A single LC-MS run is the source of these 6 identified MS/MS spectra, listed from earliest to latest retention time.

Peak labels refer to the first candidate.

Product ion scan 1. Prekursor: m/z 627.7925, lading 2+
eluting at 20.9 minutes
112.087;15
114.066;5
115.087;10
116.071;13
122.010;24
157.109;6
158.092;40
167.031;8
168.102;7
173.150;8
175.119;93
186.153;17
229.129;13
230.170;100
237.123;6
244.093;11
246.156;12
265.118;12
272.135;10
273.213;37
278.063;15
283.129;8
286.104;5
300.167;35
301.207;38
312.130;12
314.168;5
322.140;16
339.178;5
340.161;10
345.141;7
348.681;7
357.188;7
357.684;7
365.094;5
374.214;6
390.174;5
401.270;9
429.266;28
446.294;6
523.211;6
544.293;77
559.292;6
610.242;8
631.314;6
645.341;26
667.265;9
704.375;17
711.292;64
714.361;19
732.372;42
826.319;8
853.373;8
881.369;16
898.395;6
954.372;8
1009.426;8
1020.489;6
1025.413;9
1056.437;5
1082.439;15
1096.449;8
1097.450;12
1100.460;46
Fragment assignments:
* 175.119 = y1 +R
* 246.156 = y2 +A
* 374.214 = y3 +Q
* 523.211 = y4 +C[+45.9877]
* 610.242 = y5 +S
* 711.292 = y6 +T
* 826.319 = y7 +D
* 954.372 = y8 +Q
* 301.207 = b1 +[+229.1629]-A
* 429.266 = b2 +Q
* 544.293 = b3 +D
* 645.341 = b4 +T
* 732.372 = b5 +S
* 881.369 = b6 +C[+45.9877]
* 1009.426 = b7 +Q
* 157.109 = y1-H2O
* 158.092 = y1-NH3
* 229.129 = y2-NH3
* 357.188 = y3-NH3
* 714.361 = b5-H2O
* 273.213 = a1
* 401.270 = a2
* 704.375 = a5
* 853.373 = a6
* 244.093 = internal-QD
* 278.063 = internal-C[+45.9877]Q
* 345.141 = internal-QDT
* 365.094 = internal-SC[+45.9877]Q
* 112.087 = immonium R-NH3
* 230.170 = intact tag
Call: [+229.1629]-AQDTSC[+45.9877]QAR
Posterior probability: 0.90

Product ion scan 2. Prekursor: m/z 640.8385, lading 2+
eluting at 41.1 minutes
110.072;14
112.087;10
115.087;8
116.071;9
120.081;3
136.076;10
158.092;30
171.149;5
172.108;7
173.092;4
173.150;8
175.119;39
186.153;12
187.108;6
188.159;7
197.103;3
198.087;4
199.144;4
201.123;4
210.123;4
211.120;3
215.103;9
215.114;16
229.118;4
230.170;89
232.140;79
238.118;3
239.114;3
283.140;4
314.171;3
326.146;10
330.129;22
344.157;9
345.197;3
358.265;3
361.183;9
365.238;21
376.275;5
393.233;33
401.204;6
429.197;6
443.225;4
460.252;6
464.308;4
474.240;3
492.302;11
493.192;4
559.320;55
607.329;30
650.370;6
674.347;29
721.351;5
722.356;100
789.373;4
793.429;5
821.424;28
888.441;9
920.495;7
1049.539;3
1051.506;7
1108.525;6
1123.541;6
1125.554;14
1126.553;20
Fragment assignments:
* 175.119 = y1 +R
* 232.140 = y2 +G
* 361.183 = y3 +E
* 460.252 = y4 +V
* 559.320 = y5 +V
* 674.347 = y6 +D
* 789.373 = y7 +D
* 888.441 = y8 +V
* 393.233 = b1 +[+229.1629]-Y
* 492.302 = b2 +V
* 607.329 = b3 +D
* 722.356 = b4 +D
* 821.424 = b5 +V
* 920.495 = b6 +V
* 1049.539 = b7 +E
* 158.092 = y1-NH3
* 215.114 = y2-NH3
* 344.157 = y3-NH3
* 443.225 = y4-NH3
* 365.238 = a1
* 464.308 = a2
* 793.429 = a5
* 171.149 = internal-VV-CO
* 187.108 = internal-VD-CO
* 199.144 = internal-VV
* 201.123 = internal-VE-CO
* 215.103 = internal-VD
* 229.118 = internal-VE
* 314.171 = internal-DVV
* 330.129 = internal-VDD
* 429.197 = internal-VDDV
* 112.087 = immonium R-NH3
* 136.076 = immonium Y
* 230.170 = intact tag
Call: [+229.1629]-YVDDVVEGR
Posterior probability: 0.99
Precursor mass error: +1.0 ppm
Intensity explained: 79%

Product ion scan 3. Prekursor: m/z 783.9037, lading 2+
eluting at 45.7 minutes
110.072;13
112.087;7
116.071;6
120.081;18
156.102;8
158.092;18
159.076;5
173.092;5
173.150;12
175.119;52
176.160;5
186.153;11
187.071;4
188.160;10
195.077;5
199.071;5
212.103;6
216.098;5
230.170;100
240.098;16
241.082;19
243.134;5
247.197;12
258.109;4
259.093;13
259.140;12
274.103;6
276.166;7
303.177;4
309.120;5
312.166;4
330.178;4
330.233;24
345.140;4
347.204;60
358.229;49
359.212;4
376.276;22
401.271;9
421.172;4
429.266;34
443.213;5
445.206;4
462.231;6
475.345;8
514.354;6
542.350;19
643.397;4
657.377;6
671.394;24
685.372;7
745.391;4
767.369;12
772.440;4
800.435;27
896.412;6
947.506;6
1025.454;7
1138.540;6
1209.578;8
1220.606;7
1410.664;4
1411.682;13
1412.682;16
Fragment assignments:
* 175.119 = y1 +R
* 276.166 = y2 +T
* 347.204 = y3 +A
* 462.231 = y4 +D
* 767.369 = y7 +FSA
* 896.412 = y8 +E
* 1025.454 = y9 +E
* 1138.540 = y10 +I
* 1209.578 = y11 +A
* 358.229 = b1 +[+229.1629]-Q
* 429.266 = b2 +A
* 542.350 = b3 +I
* 671.394 = b4 +E
* 800.435 = b5 +E
* 947.506 = b6 +F
* 1220.606 = b9 +SAD
* 158.092 = y1-NH3
* 259.140 = y2-NH3
* 330.178 = y3-NH3
* 445.206 = y4-NH3
* 330.233 = a1
* 401.271 = a2
* 514.354 = a3
* 643.397 = a4
* 772.440 = a5
* 159.076 = internal-SA
* 173.092 = internal-AT
* 187.071 = internal-AD
* 241.082 = internal-EE-H2O
* 243.134 = internal-IE
* 258.109 = internal-ADA
* 259.093 = internal-EE
* 274.103 = internal-SAD
* 345.140 = internal-SADA
* 421.172 = internal-FSAD
* 443.213 = internal-AIEE
* 112.087 = immonium R-NH3
* 120.081 = immonium F
* 230.170 = intact tag
Call: [+229.1629]-QAIEEFSADATR
Posterior probability: 0.99
Precursor mass error: +2.6 ppm
Intensity explained: 74%
Protein's organism: Pisum sativum

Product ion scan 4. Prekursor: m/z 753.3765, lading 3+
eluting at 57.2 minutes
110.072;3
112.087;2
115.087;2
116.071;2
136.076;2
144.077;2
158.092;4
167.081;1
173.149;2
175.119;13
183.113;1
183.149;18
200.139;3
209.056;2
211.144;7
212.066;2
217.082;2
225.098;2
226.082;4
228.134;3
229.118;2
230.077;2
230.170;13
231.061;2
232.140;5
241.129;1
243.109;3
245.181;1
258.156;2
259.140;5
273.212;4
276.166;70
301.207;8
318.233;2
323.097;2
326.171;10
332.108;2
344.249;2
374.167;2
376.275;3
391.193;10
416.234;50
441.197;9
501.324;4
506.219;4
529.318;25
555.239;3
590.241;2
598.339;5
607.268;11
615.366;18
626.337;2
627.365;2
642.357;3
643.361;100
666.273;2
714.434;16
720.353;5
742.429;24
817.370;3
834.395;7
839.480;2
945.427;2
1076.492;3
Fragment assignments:
* 175.119 = y1 +R
* 276.166 = y2 +T
* 391.193 = y3 +D
* 506.219 = y4 +D
* 607.268 = y5 +T
* 720.353 = y6 +I
* 834.395 = y7 +N
* 1076.492 = y9 +NQ
* 301.207 = b1 +[+229.1629]-A
* 416.234 = b2 +D
* 529.318 = b3 +L
* 643.361 = b4 +N
* 742.429 = b5 +V
* 839.480 = b6 +P
* 158.092 = y1-NH3
* 258.156 = y2-H2O
* 259.140 = y2-NH3
* 374.167 = y3-NH3
* 590.241 = y5-NH3
* 817.370 = y7-NH3
* 945.427 = y8-NH3
* 626.337 = b4-NH3
* 273.212 = a1
* 501.324 = a3
* 615.366 = a4
* 714.434 = a5
* 183.149 = internal-PL-CO
* 200.139 = internal-LN-CO
* 211.144 = internal-PL
* 217.082 = internal-TD
* 228.134 = internal-LN
* 229.118 = internal-DL
* 230.077 = internal-DN
* 231.061 = internal-DD
* 243.109 = internal-NQ
* 326.171 = internal-PLD
* 332.108 = internal-TDD
* 441.197 = internal-PLDD
* 555.239 = internal-PLDDN
* 112.087 = immonium R-NH3
* 230.170 = intact tag
Call: [+229.1629]-ADLNVPLDDNQNITDDTR
Posterior probability: 0.99
Precursor mass error: +2.3 ppm
Intensity explained: 90%
Protein's organism: Pisum sativum

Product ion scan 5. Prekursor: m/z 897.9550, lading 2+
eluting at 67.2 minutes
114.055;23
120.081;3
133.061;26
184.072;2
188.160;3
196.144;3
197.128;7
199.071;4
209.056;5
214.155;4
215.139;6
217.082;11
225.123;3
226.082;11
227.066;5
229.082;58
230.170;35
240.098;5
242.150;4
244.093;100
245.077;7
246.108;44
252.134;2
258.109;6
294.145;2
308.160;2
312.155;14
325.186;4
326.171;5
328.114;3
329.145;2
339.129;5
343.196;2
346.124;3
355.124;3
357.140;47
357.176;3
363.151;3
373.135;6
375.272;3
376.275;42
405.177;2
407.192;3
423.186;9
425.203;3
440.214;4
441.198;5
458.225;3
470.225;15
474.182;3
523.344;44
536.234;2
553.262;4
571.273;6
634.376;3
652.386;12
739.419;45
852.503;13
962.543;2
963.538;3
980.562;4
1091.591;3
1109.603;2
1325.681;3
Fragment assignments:
* 376.275 = y1 +K[+229.1629]
* 523.344 = y2 +F
* 652.386 = y3 +E
* 739.419 = y4 +S
* 852.503 = y5 +I
* 980.562 = y6 +Q
* 1109.603 = y7 +E
* 1325.681 = y9 +TD
* 114.055 = b1 +[+42.0106]-A
* 229.082 = b2 +D
* 357.140 = b3 +Q
* 470.225 = b4 +L
* 571.273 = b5 +T
* 634.376 = y3-H2O
* 962.543 = y6-H2O
* 963.538 = y6-NH3
* 1091.591 = y7-H2O
* 339.129 = b3-H2O
* 553.262 = b5-H2O
* 329.145 = a3
* 197.128 = internal-LT-H2O
* 199.071 = internal-TD-H2O
* 214.155 = internal-QL-CO
* 215.139 = internal-LT
* 217.082 = internal-TD
* 227.066 = internal-DE-H2O
* 240.098 = internal-EQ-H2O
* 242.150 = internal-QL
* 244.093 = internal-DQ
* 245.077 = internal-DE
* 258.109 = internal-EQ
* 325.186 = internal-QLT-H2O
* 328.114 = internal-TDE-H2O
* 343.196 = internal-QLT
* 346.124 = internal-TDE
* 355.124 = internal-DEQ-H2O
* 357.176 = internal-DQL
* 373.135 = internal-DEQ
* 458.225 = internal-DQLT
* 474.182 = internal-TDEQ
* 120.081 = immonium F
* 230.170 = intact tag
Call: [+42.0106]-ADQLTDEQISEFK[+229.1629]
Posterior probability: 0.99
Precursor mass error: +3.8 ppm
Intensity explained: 78%
Protein's organism: Pisum sativum

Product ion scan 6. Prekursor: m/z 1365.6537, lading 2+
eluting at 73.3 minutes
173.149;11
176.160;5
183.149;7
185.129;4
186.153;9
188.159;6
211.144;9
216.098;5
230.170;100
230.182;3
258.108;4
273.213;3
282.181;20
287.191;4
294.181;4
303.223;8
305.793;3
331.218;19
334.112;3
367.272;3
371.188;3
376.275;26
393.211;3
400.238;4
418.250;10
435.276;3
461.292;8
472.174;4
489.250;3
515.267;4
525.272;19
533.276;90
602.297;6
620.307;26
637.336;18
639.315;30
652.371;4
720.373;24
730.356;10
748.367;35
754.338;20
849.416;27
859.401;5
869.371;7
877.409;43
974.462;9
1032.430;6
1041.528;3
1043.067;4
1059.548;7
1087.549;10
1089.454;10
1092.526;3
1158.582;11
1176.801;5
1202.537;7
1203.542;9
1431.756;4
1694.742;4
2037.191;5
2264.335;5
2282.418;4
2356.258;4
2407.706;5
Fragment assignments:
* 376.275 = y1 +K[+229.1629]
* 525.272 = y2 +C[+45.9877]
* 639.315 = y3 +N
* 754.338 = y4 +D
* 869.371 = y5 +D
* 1032.430 = y6 +Y
* 1089.454 = y7 +G
* 1202.537 = y8 +I
* 331.218 = b1 +[+229.1629]-T
* 418.250 = b2 +S
* 533.276 = b3 +D
* 620.307 = b4 +S
* 748.367 = b5 +Q
* 877.409 = b6 +E
* 974.462 = b7 +P
* 1087.549 = b8 +L
* 1158.582 = b9 +A
* 400.238 = b2-H2O
* 515.267 = b3-H2O
* 602.297 = b4-H2O
* 730.356 = b5-H2O
* 859.401 = b6-H2O
* 303.223 = a1
* 720.373 = a5
* 849.416 = a6
* 1059.548 = a8
* 183.149 = internal-PL-CO
* 185.129 = internal-LA
* 211.144 = internal-PL
* 216.098 = internal-SQ
* 258.108 = internal-QE
* 282.181 = internal-PLA
* 230.170 = intact tag
* 1203.542 = y8 M+1
Call: [+229.1629]-TSDSQEPLAIAADIGYDDNC[+45.9877]K[+229.1629]
Posterior probability: 0.90
Protein's organism: Pisum sativum

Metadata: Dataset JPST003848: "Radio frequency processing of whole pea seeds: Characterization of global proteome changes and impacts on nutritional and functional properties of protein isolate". organism=Lathyrus oleraceus subsp. oleraceus. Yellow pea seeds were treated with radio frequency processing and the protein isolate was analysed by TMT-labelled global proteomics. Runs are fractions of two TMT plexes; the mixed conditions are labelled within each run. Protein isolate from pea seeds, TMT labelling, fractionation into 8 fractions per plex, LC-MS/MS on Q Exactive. Conditions of this sample: material: seed protein isolate. Digestion was done with trypsin. Mass spectrometer: Q Exactive. Fragmentation method: HCD.